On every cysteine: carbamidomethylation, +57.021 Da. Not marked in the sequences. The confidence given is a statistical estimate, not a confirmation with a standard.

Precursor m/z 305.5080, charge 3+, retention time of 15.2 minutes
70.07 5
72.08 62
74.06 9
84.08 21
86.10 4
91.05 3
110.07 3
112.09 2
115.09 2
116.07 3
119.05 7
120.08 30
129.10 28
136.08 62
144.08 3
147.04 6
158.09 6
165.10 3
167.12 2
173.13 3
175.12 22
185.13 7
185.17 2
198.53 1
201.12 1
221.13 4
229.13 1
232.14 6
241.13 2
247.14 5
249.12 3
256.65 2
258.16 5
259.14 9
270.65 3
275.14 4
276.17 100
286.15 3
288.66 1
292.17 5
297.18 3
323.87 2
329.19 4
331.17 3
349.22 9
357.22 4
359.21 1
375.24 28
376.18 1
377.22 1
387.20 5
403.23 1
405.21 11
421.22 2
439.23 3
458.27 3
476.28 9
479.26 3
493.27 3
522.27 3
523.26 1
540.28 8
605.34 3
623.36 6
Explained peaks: y1 +R 175.12; y2 +T 276.17; y3 +V 375.24; y4 +T 476.28; y5 +F 623.36; b2 +YK 292.17; b3 +F 439.23; b4 +T 540.28; b4++ 270.65; y1-NH3 158.09; y2-H2O 258.16; y2-NH3 259.14; y3-H2O 357.22; y4-H2O 458.27; y5-H2O 605.34; b2-NH3 275.14; b3-H2O 421.22; b4-H2O 522.27; b4-NH3 523.26; int(TV-CO) 173.13; int(TV) 201.12; int(FT-CO) 221.13; int(FT) 249.12; int(KFT-H2O) 359.21; int(KFT) 377.22; immonium V 72.08; immonium T 74.06; immonium K-NH3 84.08; immonium R-NH3 112.09; immonium F 120.08; immonium Y 136.08
Peptide call: YKFTVTR
Certainty: 99%
Lower-ranked matches: none in contention
Mods: none; Protein match: Biotin carboxylase (SMACR_09567, A0A8S8ZG96); Protein positions: 622-628; Species: Sordaria macrospora; Residues whose order the peaks leave open: Y1-K2

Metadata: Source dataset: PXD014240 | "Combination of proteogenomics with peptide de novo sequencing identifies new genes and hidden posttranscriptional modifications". Sample source (organism): Sordaria macrospora. Sample conditions: strain: R19027 (wild type); genotype: wild type; genome: PRJNA391581; material: mycelium; time: 7 days; medium: BMM liquid medium; method: trypsin digestion, pH 8. Enzyme: trypsin.